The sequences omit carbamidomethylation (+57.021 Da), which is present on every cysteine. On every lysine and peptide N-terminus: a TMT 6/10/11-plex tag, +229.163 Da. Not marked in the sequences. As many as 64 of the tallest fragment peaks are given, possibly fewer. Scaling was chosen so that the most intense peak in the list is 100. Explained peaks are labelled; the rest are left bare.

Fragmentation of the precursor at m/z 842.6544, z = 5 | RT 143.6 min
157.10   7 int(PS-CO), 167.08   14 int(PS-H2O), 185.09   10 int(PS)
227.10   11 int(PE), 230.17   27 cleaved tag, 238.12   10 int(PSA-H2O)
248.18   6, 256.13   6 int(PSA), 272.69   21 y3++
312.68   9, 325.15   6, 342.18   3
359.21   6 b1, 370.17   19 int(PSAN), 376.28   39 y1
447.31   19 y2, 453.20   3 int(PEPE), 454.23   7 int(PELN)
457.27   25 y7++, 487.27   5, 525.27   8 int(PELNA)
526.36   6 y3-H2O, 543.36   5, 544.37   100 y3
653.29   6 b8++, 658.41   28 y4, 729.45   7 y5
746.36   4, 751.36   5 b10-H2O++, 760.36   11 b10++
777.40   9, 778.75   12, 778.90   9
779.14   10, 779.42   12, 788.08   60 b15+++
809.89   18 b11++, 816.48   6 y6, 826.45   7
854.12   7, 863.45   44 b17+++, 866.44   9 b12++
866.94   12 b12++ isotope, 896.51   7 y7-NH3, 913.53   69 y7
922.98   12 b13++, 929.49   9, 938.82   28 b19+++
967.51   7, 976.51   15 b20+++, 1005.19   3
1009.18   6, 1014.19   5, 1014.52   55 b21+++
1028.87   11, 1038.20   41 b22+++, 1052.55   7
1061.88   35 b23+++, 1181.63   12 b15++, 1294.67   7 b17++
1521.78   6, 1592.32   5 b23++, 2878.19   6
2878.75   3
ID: ECYQSHRDTIVLLCKPEPELNAAIPSANPAK
Confidence in the match: 99%
Mods: only the fixed ones
Calculated mass: 4208.2331 Da
Precursor mass error: +0.6 ppm
From protein: Programmed cell death 6-interacting protein (PDCD6IP, Q8WUM4)

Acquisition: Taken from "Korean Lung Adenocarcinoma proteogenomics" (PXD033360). The material is from Homo sapiens. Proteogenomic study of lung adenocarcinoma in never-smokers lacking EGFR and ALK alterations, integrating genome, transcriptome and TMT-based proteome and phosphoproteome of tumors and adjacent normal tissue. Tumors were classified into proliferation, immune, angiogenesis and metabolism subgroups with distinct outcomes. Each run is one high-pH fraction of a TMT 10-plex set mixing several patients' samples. Sample details: material: lung tissue; clinical group: never-smoker lung adenocarcinoma without EGFR or ALK alteration; extract: tryptic peptides, high-pH reversed-phase fraction, global proteome; fraction: 20. Cleaved with trypsin. Acquisition details: instrument Q Exactive, fragmentation HCD.